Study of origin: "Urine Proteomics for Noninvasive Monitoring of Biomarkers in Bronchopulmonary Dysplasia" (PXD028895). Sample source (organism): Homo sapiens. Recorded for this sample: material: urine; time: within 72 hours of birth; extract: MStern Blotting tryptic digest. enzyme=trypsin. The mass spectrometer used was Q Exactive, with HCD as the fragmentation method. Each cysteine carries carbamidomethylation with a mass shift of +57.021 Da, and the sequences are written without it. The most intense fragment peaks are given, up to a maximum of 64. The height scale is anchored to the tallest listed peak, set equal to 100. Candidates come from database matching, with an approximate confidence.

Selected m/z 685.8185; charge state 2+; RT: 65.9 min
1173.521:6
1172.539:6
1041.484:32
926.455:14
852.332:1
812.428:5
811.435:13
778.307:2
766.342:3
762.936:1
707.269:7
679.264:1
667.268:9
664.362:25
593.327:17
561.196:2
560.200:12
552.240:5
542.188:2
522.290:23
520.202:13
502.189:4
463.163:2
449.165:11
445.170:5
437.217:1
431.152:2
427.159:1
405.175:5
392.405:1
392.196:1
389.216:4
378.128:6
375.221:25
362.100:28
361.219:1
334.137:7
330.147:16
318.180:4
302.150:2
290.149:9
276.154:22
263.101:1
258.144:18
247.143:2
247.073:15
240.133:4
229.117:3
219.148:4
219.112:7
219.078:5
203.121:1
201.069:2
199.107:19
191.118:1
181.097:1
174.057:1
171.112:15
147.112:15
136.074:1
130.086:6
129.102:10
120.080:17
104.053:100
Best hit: [Formyl]-AVMDDFAAFVEK
Confidence in the match: probable, 90%
Modifications: formylation on the N-terminus
Molecular formula: C62H91N13O20S
Calculated mass: 1369.6224 Da
Error: +0.0 ppm
Backbone bonds with an ion: 10 of 11
Protein match: Albumin (ALB, P02768)
Species: Homo sapiens
Observed mass: 1369.622 Da
Ions assigned: 104.053 [immonium M], 120.080 [immonium F], 129.102 [y1-H2O], 130.086 [y1-NH3], 147.112 [y1], 171.112 [a2], 181.097 [b2-H2O], 191.118 [int(FA-CO)], 199.107 [b2], 219.078 [int(MD-CO)], 219.112 [int(FA)], 219.148 [int(FV-CO)], 229.117 [int(VE)], 247.073 [int(MD)], 247.143 [int(FV)], 258.144 [y2-H2O], 263.101 [int(DF)], 276.154 [y2], 290.149 [int(FAA)], 302.150 [a3], 318.180 [int(AFV)], 330.147 [b3], 334.137 [int(DFA)], 362.100 [int(MDD)], 375.221 [y3], 378.128 [int(DDF)], 389.216 [int(AAFV)], 405.175 [int(DFAA)], 427.159 [b4-H2O], 437.217 [int(FAAF)], 445.170 [b4], 449.165 [int(DDFA)], 522.290 [y4], 542.188 [b5-H2O], 560.200 [b5], 593.327 [y5], 664.362 [y6], 707.269 [b6], 778.307 [b7], 811.435 [y7], 926.455 [y8], 1041.484 [y9]